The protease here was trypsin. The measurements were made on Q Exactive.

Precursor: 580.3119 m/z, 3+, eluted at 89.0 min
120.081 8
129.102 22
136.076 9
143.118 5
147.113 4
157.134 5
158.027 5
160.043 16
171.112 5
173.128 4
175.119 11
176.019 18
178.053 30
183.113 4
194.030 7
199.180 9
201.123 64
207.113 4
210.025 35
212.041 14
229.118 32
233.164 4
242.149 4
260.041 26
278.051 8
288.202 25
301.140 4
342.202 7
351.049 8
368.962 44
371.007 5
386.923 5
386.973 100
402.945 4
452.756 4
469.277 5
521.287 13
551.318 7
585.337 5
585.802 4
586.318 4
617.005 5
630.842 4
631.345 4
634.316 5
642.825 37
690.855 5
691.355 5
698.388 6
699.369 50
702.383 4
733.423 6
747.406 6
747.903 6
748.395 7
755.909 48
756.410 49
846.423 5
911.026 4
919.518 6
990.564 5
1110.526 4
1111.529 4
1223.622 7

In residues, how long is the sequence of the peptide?
14 residues in total.

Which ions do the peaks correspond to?
- 175.119: y1 +R
- 288.202: y2 +I
- 585.337: y5 +PAE
- 748.395: y6 +Y
- 452.756: y7++ +R
- 521.287: y8++ +H
- 585.802: y9++ +E
- 642.825: y10++ +N
- 699.369: y11++ +I
- 755.909: y12++ +L
- 229.118: b2 +DL
- 342.202: b3 +L
- 634.316: y10-NH3++
- 690.855: y11-NH3++
- 551.318: b5-H2O
- 201.123: a2
- 136.076: imm. Y
- 691.355: y11-NH3++ isotope
- 756.410: y12++ isotope

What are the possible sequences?
DLLINEHRYPAEIR
Assignment confidence: very strong, 99%

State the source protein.
5'-nucleotidase domain-containing protein 3 (NT5DC3, Q86UY8, Homo sapiens), residues 124 to 137.

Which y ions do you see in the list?
y1, y2, y5, y6, y7, y8, y9, y10, y11 and y12.

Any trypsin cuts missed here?
It contains 1, located after R8.